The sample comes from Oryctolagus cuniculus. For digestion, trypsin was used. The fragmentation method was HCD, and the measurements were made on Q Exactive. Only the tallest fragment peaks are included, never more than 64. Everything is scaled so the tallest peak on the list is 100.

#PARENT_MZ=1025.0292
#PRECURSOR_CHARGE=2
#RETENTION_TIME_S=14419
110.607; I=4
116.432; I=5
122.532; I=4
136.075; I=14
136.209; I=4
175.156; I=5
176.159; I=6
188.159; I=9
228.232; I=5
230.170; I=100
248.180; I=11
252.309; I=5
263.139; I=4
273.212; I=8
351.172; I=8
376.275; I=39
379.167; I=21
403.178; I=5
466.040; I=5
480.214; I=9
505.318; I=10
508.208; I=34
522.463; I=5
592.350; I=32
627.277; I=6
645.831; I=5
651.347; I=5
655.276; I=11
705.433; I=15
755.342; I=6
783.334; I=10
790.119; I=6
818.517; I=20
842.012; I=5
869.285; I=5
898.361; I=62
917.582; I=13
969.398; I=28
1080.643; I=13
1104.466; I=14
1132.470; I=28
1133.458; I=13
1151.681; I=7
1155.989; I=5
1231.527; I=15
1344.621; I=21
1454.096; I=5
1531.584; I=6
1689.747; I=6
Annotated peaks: 230.170 (cleaved tag), 898.361 (b5+), 376.275 (y1+), 508.208 (b2+), 592.350 (y3+), 1132.470 (b7+), 969.398 (b6+), 379.167 (b1+), 1344.621 (b9+), 818.517 (y5+), 1231.527 (b8+), 705.433 (y4+), 1104.466 (a7+), 136.075 (imm. Y), 917.582 (y6+), 1080.643 (y7+), 655.276 (b3+), 783.334 (b4+), 505.318 (y2+), 480.214 (a2+), 351.172 (a1+), 1151.681 (y8+), 755.342 (a4+), 627.277 (a3+), 263.139 (int YV)
Interpretation: [TMT6plex]-C[Methylthio]EFQDAYVLLSEK[TMT6plex] - secure
Modifications: a TMT 6/10/11-plex tag on the N-terminus, methylthio (MMTS) blocking on C1 and a TMT 6/10/11-plex tag on K13; Bonds covered: 12 of 12; From protein: 60 kDa heat shock protein, mitochondrial (HSPD1, G1T3Y8); Position in protein: 237-249; Residues whose order the peaks leave open: none